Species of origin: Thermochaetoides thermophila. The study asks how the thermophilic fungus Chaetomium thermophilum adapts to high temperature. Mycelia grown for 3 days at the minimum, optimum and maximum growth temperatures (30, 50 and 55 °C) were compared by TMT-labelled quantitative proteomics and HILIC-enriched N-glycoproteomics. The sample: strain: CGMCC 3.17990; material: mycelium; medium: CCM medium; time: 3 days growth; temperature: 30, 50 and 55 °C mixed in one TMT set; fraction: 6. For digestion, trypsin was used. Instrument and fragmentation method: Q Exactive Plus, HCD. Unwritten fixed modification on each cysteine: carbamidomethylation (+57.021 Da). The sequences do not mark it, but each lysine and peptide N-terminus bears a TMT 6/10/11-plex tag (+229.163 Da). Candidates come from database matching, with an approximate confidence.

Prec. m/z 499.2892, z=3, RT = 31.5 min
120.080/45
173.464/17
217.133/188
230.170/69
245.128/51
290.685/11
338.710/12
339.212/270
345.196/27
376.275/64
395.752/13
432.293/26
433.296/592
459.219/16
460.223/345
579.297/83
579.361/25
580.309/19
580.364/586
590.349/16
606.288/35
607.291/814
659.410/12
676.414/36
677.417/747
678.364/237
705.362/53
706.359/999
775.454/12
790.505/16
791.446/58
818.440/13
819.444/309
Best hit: DDFVLPFGK, firm
Mass error: -2.0 ppm; Backbone bonds with an ion: 8 of 8; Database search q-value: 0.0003; Source protein: Pyruvate dehydrogenase E1 component subunit beta, mitochondrial (CTHT_0006350, G0RYE0)
Peak assignments:
120.080/45 "immonium F"
173.464/17 "unassigned"
217.133/188 "internal PF-CO"
230.170/69 "intact tag"
245.128/51 "internal PF"
290.685/11 "y3++"
338.710/12 "unassigned"
339.212/270 "y4++"
345.196/27 "b1"
376.275/64 "y1"
395.752/13 "y5++"
432.293/26 "unassigned"
433.296/592 "y2"
459.219/16 "unassigned"
460.223/345 "b2"
579.297/83 "a3"
579.361/25 "unassigned"
580.309/19 "unassigned"
580.364/586 "y3"
590.349/16 "unassigned"
606.288/35 "unassigned"
607.291/814 "b3"
659.410/12 "y4-H2O"
676.414/36 "unassigned"
677.417/747 "y4"
678.364/237 "a4"
705.362/53 "unassigned"
706.359/999 "b4"
775.454/12 "unassigned"
790.505/16 "y5"
791.446/58 "a5"
818.440/13 "unassigned"
819.444/309 "b5"